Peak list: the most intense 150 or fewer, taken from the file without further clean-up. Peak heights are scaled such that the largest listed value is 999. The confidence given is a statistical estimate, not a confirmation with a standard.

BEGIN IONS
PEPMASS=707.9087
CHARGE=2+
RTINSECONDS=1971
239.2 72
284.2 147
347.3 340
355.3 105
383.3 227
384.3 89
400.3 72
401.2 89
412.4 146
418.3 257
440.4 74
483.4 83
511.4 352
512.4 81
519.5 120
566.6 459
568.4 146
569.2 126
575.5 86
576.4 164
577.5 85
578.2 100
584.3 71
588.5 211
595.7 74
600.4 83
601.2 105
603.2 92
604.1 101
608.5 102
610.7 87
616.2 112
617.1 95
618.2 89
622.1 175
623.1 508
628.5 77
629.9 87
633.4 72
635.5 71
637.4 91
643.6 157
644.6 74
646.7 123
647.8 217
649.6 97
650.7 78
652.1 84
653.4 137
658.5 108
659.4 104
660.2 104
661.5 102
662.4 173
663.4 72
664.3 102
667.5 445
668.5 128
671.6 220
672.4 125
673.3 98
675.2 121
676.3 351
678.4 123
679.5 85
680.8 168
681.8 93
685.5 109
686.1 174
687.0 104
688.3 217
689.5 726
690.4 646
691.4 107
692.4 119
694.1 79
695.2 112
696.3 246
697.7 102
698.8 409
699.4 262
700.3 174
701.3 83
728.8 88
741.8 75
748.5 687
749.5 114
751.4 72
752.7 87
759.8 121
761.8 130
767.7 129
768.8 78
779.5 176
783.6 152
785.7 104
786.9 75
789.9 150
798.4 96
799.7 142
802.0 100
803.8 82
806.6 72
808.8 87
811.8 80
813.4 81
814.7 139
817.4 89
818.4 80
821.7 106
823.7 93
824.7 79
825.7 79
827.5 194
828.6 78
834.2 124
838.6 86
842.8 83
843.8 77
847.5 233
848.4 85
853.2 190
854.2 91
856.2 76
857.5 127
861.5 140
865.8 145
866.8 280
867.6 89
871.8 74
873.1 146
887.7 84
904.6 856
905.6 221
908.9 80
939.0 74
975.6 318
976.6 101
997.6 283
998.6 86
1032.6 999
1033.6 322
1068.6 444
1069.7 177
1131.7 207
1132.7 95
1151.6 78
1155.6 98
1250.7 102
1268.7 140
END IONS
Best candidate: VAIVGAGVC(+57.02)GLASIK - very high, 99%
Intensity explained: 41%; Bonds covered: 12 of 14; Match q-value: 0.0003; Protein match: Dimethylaniline monooxygenase [N-oxide-forming] (FMO1, A0A3Q2H2F7); Protein positions: 5-19; Organism: Equus caballus; Measured neutral mass: 1413.803 Da
Matched peaks:
- 284.2: b3
- 347.3: y3
- 383.3: b4
- 400.3: y4-H2O
- 418.3: y4
- 440.4: b5
- 511.4: b6
- 512.4: b6 isotope
- 566.6: y12++
- 568.4: b7
- 588.5: y6
- 623.1: y13++
- 667.5: b8
- 668.5: b8 isotope
- 698.8: prec-H2O++
- 748.5: y7
- 749.5: y7 isotope
- 827.5: b9
- 828.6: b9 isotope
- 847.5: y8
- 848.4: y8 isotope
- 904.6: y9
- 905.6: y9 isotope
- 975.6: y10
- 976.6: y10 isotope
- 997.6: b11
- 998.6: b11 isotope
- 1032.6: y11
- 1033.6: y11 isotope
- 1068.6: b12
- 1069.7: b12 isotope
- 1131.7: y12
- 1132.7: y12 isotope
- 1155.6: b13
- 1250.7: b14-H2O
- 1268.7: b14

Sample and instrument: Sample origin: Equus caballus. Proteolytic enzyme: trypsin. These spectra were measured on Orbitrap Fusion. Expect fragment mass errors of up to 0.5 m/z.